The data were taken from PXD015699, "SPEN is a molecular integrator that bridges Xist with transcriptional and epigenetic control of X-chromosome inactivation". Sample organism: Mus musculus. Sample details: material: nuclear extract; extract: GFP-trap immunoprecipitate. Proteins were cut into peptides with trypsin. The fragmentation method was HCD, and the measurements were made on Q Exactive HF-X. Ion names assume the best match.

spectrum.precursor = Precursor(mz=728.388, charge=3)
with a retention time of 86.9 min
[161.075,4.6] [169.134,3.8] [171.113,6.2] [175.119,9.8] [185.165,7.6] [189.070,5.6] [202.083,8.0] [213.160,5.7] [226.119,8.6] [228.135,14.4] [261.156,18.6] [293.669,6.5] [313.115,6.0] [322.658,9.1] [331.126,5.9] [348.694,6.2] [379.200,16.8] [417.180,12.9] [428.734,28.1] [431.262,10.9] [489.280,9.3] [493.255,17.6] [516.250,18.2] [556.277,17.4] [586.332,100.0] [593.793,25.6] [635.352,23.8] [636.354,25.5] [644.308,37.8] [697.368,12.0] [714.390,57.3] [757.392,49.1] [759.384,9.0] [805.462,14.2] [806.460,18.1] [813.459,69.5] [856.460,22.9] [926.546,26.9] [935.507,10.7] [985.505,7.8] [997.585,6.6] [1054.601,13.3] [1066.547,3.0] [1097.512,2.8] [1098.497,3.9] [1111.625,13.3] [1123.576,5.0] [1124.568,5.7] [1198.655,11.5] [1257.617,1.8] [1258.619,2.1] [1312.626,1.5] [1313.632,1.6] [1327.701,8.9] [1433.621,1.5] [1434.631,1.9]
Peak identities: 856.46 = y_8; 428.73 = y_8²⁺; 1111.63 = y_10; 1198.66 = y_11; 586.33 = b_5; 985.51 = b_9; 1327.70 = b_12
Matches:
1. LPLDFSNTPSRVENANLPAK [weak, 40%]
2. other [weak, 60%]